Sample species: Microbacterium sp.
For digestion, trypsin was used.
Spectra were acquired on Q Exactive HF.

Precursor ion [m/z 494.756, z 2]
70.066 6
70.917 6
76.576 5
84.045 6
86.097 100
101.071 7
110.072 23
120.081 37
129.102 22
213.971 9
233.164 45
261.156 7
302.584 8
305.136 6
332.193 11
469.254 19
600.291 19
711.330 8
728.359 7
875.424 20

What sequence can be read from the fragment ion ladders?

Neutral precursor mass: 987.497 Da, from m/z 494.756 at charge 2+.

y fragments, read from the C-terminus, starting with one water and one proton (19.018):
y? 332.193: +313.175 = a gap of unknown composition
y? 469.254: +137.061 = H
y? 600.291: +131.037 = M
y? 875.424: +275.133 = a gap, perhaps F + Q, or K + M(+15.99)
Intact peptide (MH+) less the final y ion: 113.08 = L/I

Beginning at a proton (1.007), read the b ions from the N-terminus:
b2 261.156: +260.149 = a gap, perhaps F + L/I
b? 728.359: +467.203 = a gap of unknown composition
From the last b ion up to MH+ less water: 242.14 = a gap, perhaps E + L/I, or K + N

Across the two ladders, b 261.156 to the complement of y 875.424: 147.07 = F
Across the two ladders, b 261.156 to the complement of y 600.291: 128.06 = Q
Across the two ladders, b 728.359 to the complement of y 332.193: 71.04 = A

Result: LFQMHA<242.14>, incomplete where a mass is shown. Any L could be I.

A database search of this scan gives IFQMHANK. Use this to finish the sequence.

- NK: calculated 242.138, observed 242.14
Total: 987.496 Da calculated, 987.497 Da from the precursor.

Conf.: near certain
Annotation: imm. L/I at 86.097, a2 at 233.164, imm. F at 120.081, imm. H at 110.072, y1-H2O at 129.102, y7 at 875.424, y4 at 469.254, y5 at 600.291, y3 at 332.193, b6-NH3 at 711.330, imm. Q at 101.071, b2 at 261.156, b6 at 728.359, imm. Q-NH3 at 84.045